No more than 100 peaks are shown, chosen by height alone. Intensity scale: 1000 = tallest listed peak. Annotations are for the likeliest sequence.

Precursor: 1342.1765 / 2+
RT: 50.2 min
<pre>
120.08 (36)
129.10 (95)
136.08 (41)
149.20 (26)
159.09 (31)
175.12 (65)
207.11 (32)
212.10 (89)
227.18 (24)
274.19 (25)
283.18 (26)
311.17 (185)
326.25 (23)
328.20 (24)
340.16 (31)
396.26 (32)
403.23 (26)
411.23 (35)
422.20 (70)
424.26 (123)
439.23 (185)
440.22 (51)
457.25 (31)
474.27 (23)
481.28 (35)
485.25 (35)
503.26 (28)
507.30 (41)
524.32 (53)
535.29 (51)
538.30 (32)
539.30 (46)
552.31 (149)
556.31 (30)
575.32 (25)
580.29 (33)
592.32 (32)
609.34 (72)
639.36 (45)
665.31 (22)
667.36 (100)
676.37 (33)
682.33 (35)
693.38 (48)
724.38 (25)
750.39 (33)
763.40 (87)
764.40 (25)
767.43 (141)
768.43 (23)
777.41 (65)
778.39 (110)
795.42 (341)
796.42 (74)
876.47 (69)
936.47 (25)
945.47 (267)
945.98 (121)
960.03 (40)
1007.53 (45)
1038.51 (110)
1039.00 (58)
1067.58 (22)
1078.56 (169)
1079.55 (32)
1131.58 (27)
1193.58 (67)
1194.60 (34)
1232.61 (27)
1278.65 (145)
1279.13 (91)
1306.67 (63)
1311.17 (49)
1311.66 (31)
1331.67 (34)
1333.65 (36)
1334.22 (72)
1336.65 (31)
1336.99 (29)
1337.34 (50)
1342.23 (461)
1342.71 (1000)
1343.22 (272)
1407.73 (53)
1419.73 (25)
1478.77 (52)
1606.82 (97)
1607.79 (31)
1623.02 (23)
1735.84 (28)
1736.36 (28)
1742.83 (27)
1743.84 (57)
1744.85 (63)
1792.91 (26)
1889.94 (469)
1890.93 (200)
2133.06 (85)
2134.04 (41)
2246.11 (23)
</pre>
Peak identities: nothing assigned
Peptide matches: unassigned

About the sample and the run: Organisms in this study: Nitratidesulfovibrio vulgaris str. Hildenborough and Methanococcus maripaludis S2. Experimental condition: material: whole cells; medium: CCMA medium, anaerobic, 37 °C; time: stationary phase. Protein cleavage by trypsin. The fragmentation method was HCD, and the measurements were made on Orbitrap Exploris 480.